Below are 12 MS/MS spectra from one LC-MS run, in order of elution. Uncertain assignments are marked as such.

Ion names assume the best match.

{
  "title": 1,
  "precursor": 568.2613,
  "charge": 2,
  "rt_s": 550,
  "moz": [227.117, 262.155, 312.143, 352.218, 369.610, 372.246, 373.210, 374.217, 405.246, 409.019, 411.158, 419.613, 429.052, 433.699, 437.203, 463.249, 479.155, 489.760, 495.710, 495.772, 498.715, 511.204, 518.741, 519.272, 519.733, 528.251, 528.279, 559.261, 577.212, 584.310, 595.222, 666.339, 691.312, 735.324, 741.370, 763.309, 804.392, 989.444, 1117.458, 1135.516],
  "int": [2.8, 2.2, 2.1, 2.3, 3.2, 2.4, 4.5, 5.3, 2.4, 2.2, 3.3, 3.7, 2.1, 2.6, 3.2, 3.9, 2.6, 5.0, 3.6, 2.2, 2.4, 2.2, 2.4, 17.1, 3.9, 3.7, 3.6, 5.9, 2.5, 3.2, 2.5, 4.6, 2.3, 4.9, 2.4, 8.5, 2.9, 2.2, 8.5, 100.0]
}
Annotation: 227.117 = b2-NH3; 373.210 = y3; 519.272 = prec-H3PO4++; 559.261 = prec-H2O++; 577.212 = b5-H2O; 595.222 = b5; 763.309 = b7; 1135.516 = prec
Best candidate: SRS[+79.9663]PSPAPEK
Certainty: very weak
Alternatives: SRSPS[+79.9663]PAPEK - very weak; S[+79.9663]RSPSPAPEK - very weak
Positional isomers that this scan does not fully resolve.

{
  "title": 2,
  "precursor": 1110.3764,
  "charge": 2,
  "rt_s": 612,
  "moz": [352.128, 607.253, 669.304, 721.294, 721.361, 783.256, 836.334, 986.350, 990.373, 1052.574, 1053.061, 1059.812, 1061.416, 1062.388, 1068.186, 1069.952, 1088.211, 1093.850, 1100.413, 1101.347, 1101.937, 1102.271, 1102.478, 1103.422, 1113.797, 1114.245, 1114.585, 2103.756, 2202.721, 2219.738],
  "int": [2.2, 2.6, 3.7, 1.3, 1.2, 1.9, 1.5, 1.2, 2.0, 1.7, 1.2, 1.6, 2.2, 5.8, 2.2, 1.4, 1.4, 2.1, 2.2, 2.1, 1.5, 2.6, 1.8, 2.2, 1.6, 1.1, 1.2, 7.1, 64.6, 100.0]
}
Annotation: 607.253 = y5; 721.294 = y6; 836.334 = y7; 1101.347 = prec-H2O++; 2219.738 = prec
Best candidate: QNGS[+79.9663]NDSDRYS[+79.9663]DNEEDSK
Certainty: very weak
Alternatives: QNGSNDSDRY[+79.9663]S[+79.9663]DNEEDSK - very weak; QNGS[+79.9663]NDSDRY[+79.9663]SDNEEDSK - very weak; QNGSNDS[+79.9663]DRY[+79.9663]SDNEEDSK - very weak
Positional isomers that this scan does not fully resolve.

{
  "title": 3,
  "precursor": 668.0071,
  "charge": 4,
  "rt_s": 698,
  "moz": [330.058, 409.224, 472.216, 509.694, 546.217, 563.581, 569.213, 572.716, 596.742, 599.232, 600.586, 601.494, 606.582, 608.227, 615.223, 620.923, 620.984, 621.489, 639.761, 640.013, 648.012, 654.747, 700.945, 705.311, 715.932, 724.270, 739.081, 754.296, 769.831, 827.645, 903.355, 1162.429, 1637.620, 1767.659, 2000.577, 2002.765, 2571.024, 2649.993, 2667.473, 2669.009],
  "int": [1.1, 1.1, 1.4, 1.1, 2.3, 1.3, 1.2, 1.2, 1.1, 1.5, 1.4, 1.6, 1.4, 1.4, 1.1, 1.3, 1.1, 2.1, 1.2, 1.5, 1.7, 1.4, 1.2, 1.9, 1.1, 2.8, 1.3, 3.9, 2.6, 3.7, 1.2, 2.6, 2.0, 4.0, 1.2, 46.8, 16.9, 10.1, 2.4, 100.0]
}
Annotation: 409.224 = y3; 546.217 = y12+++; 572.716 = b11-H2O++; 599.232 = y19++++; 608.227 = b16+++; 615.223 = y8-NH3++; 620.984 = y20++++; 705.311 = y11-H3PO4++; 754.296 = y11++; 769.831 = y12-H3PO4++; 827.645 = y20+++; 1162.429 = b11; 1767.659 = y13; 2669.009 = prec
Best candidate: STSSHGTDEMESSSY[+79.9663]RDRS[+79.9663]PHR
Certainty: very weak
Alternatives: STSSHGTDEMES[+79.9663]SSYRDRS[+79.9663]PHR - very weak; STSSHGTDEMESS[+79.9663]SYRDRS[+79.9663]PHR - very weak; STSSHGTDEMESSS[+79.9663]YRDRS[+79.9663]PHR - very weak
Positional isomers that this scan does not fully resolve.

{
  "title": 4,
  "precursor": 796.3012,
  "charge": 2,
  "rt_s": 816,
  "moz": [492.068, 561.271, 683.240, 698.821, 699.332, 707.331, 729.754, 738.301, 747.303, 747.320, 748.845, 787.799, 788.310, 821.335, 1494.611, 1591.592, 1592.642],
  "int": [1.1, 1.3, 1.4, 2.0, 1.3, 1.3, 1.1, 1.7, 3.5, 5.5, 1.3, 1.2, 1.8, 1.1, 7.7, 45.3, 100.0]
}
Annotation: 747.320 = prec-H3PO4++; 787.799 = prec-NH3++; 821.335 = y7; 1591.592 = prec
Best candidate: AGGS[+79.9663]PASYHGSTS[+79.9663]PR
Certainty: very weak
Alternatives: AGGSPASY[+79.9663]HGSTS[+79.9663]PR - very weak; AGGS[+79.9663]PASYHGS[+79.9663]TSPR - very weak
Positional isomers that this scan does not fully resolve.

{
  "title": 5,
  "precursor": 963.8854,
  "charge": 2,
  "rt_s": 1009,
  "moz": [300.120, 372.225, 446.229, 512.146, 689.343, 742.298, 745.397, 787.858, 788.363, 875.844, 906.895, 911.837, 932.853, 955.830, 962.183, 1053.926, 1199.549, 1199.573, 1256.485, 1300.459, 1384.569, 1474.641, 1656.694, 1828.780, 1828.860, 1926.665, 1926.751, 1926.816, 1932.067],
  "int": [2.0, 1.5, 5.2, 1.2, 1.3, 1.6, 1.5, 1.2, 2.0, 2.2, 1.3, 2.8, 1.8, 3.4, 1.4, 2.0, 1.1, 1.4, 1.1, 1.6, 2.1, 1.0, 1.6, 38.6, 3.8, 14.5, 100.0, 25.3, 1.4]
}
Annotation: 446.229 = y4; 512.146 = b5; 1199.549 = y11; 1926.751 = prec
Best candidate: GS[+79.9663]ETGSETHESDLAPSDK
Certainty: very weak
Alternatives: GSET[+79.9663]GSETHESDLAPSDK - very weak; GSETGS[+79.9663]ETHESDLAPSDK - very weak
Positional isomers that this scan does not fully resolve.

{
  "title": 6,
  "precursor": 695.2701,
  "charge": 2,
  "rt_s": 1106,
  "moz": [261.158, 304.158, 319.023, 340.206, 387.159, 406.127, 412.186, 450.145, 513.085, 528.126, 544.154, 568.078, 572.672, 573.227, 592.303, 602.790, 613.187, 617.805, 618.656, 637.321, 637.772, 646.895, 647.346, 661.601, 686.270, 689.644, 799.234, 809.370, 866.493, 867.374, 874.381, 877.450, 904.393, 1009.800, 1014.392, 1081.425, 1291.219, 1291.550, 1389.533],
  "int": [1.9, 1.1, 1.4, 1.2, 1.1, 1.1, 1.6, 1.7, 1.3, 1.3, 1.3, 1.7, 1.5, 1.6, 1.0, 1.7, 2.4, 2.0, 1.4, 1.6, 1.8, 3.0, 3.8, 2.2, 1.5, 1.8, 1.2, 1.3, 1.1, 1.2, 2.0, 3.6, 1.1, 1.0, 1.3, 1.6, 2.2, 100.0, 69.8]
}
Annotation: 261.158 = y3; 513.085 = b4; 544.154 = b5-H3PO4; 573.227 = b11-H3PO4++; 592.303 = y6; 686.270 = prec-H2O++; 877.450 = y8; 1389.533 = prec
Best candidate: DS[+79.9663]DDERPSFGGK
Certainty: strong
Alternatives: -

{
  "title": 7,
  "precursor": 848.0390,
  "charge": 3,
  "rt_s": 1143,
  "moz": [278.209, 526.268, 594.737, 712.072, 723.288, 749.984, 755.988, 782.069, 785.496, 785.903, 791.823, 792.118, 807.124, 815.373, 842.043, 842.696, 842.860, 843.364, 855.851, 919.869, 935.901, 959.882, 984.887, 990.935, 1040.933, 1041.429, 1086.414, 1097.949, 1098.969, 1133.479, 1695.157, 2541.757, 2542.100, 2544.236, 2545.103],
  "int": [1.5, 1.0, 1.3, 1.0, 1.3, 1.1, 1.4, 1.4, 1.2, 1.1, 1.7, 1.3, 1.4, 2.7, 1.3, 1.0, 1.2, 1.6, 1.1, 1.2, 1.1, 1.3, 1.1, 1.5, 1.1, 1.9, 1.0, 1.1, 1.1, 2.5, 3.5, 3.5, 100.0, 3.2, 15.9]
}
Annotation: 723.288 = y13++; 755.988 = y20+++; 791.823 = y14++; 815.373 = prec-H3PO4+++; 842.043 = prec-H2O+++; 855.851 = y15++; 919.869 = y16++; 1040.933 = y18++; 1041.429 = y18++ iso1; 1097.949 = b19++; 1133.479 = y20++; 2542.100 = prec
Best candidate: YLANIEQQHGNSGRNSES[+79.9663]ESNK
Certainty: very weak
Alternatives: YLANIEQQHGNSGRNSESES[+79.9663]NK - very weak; YLANIEQQHGNSGRNS[+79.9663]ESESNK - very weak; YLANIEQQHGNS[+79.9663]GRNSESESNK - very weak
Positional isomers that this scan does not fully resolve.

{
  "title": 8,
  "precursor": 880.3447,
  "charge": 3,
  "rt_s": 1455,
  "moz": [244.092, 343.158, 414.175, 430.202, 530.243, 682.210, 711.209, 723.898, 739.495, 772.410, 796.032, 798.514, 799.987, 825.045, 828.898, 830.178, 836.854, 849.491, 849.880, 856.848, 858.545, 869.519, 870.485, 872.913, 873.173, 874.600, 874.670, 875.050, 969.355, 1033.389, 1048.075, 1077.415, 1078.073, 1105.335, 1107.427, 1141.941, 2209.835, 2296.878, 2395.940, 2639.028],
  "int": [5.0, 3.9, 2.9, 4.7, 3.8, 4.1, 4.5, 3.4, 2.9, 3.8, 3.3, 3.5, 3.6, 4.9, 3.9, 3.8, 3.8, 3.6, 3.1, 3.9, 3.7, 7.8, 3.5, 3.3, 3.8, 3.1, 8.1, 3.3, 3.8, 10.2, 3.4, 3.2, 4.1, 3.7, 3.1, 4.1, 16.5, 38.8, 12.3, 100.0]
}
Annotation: 244.092 = b2; 343.158 = b3; 430.202 = b4; 874.670 = prec-NH3+++; 969.355 = y15++; 1033.389 = y17++; 1077.415 = y8; 2209.835 = y19; 2296.878 = y20; 2395.940 = y21; 2639.028 = prec
Best candidate: DQVSGSGANNTEWDTGY[+79.9663]DSDERR
Certainty: strong
Alternatives: -

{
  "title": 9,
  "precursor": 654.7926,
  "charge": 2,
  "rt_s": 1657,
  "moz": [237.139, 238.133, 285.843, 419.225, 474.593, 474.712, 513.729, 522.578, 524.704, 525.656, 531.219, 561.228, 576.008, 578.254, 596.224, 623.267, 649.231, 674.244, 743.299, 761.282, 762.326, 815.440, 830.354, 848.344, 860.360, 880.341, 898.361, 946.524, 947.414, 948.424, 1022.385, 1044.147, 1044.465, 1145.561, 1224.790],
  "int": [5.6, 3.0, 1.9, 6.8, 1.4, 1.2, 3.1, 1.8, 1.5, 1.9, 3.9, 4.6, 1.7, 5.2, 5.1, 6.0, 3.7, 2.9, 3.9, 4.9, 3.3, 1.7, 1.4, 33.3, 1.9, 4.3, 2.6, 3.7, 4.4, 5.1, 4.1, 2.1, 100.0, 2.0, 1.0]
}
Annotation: 513.729 = y8-H2O++; 743.299 = y5-H2O; 848.344 = y6; 947.414 = y7; 948.424 = y7 iso1; 1044.465 = y8
Best candidate: YTPVSIY[+79.9663]EEK
Certainty: strong
Alternatives: -

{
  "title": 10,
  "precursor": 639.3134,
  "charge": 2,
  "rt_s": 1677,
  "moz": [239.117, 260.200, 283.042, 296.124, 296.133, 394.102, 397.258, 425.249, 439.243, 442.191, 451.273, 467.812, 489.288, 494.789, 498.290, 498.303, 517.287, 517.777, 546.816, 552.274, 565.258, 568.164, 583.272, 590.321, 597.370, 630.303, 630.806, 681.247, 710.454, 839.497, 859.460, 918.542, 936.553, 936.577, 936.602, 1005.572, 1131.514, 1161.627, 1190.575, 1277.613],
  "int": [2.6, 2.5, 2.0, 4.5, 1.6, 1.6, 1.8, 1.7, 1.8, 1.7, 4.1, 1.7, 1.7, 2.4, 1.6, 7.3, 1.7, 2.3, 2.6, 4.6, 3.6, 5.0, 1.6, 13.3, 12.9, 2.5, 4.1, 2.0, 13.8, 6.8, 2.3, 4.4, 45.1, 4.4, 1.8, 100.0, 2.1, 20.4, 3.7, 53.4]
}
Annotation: 260.200 = y2; 394.102 = internal-S[+79.9663]PE; 397.258 = y3; 498.303 = y4; 552.274 = y9++; 568.164 = b5; 583.272 = b6-H3PO4; 590.321 = prec-H3PO4++; 597.370 = y5; 630.303 = prec-H2O++; 630.806 = prec-NH3++; 681.247 = b6; 710.454 = y6; 839.497 = y7; 918.542 = y8-H2O; 936.553 = y8; 1005.572 = y9-H3PO4; 1131.514 = b10; 1190.575 = y10; 1277.613 = prec
Best candidate: SSS[+79.9663]PELVTHLK
Certainty: strong
Alternatives: -

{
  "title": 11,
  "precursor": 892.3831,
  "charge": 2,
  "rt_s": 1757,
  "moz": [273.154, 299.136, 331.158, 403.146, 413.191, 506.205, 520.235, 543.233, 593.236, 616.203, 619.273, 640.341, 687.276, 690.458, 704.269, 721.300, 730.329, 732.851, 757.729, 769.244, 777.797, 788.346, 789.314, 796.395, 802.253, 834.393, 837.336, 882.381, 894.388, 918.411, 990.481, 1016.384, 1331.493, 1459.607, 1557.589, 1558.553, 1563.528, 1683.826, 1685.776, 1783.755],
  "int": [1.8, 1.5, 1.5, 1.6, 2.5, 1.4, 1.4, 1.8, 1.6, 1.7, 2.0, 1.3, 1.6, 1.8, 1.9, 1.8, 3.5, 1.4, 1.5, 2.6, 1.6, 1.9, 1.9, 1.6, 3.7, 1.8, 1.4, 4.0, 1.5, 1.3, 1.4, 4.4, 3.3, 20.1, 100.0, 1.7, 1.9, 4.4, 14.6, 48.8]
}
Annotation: 704.269 = y6-H3PO4; 802.253 = y6; 918.411 = y8-H3PO4; 1016.384 = y8; 1331.493 = y11; 1459.607 = y13-H3PO4; 1557.589 = y13; 1783.755 = prec
Best candidate: LLPEGEETLES[+79.9663]DDEK
Certainty: moderate
Alternatives: LLPEGEET[+79.9663]LESDDEK - very weak
Positional isomers that this scan does not fully resolve.

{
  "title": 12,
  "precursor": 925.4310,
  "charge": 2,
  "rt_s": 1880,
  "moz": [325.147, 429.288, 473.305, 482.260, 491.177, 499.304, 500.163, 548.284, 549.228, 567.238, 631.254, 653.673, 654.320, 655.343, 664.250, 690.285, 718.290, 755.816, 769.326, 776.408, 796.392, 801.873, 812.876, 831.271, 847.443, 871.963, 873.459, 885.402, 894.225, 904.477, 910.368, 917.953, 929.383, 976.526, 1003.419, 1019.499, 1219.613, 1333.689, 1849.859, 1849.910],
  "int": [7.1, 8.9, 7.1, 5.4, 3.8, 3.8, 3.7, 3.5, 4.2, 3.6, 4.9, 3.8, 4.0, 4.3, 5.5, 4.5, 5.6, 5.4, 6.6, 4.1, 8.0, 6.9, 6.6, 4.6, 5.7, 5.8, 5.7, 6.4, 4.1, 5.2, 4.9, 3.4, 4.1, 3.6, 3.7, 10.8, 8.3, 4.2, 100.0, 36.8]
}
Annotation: 473.305 = y5; 500.163 = b5-H2O; 631.254 = b6; 718.290 = b7; 776.408 = y8; 796.392 = y17++; 847.443 = y9; 904.477 = y10; 1003.419 = b10; 1019.499 = y11; 1219.613 = y13; 1849.859 = prec
Best candidate: EEDGSLSLDGADSTGVVAK
Certainty: strong
Alternatives: -

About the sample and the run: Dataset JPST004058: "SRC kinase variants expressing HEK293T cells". Sample organism: Homo sapiens. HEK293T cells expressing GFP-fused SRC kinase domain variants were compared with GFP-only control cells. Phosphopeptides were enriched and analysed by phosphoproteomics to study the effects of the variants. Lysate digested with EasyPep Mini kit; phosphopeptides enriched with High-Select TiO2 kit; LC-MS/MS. The sample: strain: HEK293T; material: cell lysate; extract: TiO2 phosphopeptide enrichment. The digesting enzyme was trypsin.